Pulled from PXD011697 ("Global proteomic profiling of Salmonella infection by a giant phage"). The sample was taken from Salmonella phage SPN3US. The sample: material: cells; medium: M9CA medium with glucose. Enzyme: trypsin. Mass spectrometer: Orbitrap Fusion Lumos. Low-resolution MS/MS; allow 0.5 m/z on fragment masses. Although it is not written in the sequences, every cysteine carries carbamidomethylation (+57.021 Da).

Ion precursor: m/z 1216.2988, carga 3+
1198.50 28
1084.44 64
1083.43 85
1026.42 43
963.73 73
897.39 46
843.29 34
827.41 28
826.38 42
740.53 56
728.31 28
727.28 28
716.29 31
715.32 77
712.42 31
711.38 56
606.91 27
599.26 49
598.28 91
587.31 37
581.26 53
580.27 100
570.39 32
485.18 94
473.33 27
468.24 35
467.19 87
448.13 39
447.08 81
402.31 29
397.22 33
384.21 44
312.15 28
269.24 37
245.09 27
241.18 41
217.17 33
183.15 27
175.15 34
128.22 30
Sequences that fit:
* (ac)-IIDTLIDAGANALELGVPFSDPLADGPTIQNANLR - 90%
PTMs: acetylation on the N-terminus
Formula: C161H260N42O54
Calculated mass: 3645.8890 Da
Mass error: -4.0 ppm
Explained intensity: 72%
Backbone bonds with an ion: 17 of 34
Stretches of unproven order: I1-I2, D3-T4, G9-E14, L15-V17, P18-D21, P22-A24, P27-I29, N33-L34
Annotation:
175.15 y1
402.31 y3
473.33 y4
587.31 y5
715.32 y6
1026.42 y9
1083.43 y10
1198.50 y11
740.53 y14²⁺
963.73 y18²⁺
269.24 b2
485.18 b4
598.28 b5
711.38 b6
826.38 b7
897.39 b8
727.28 b14²⁺
467.19 b4-H2O
580.27 b5-H2O
241.18 a2
384.21 b3 or y3-H2O
468.24 b4-H2O isotope
712.42 b6 isotope
716.29 y6 isotope
827.41 b7 isotope
1084.44 y10 isotope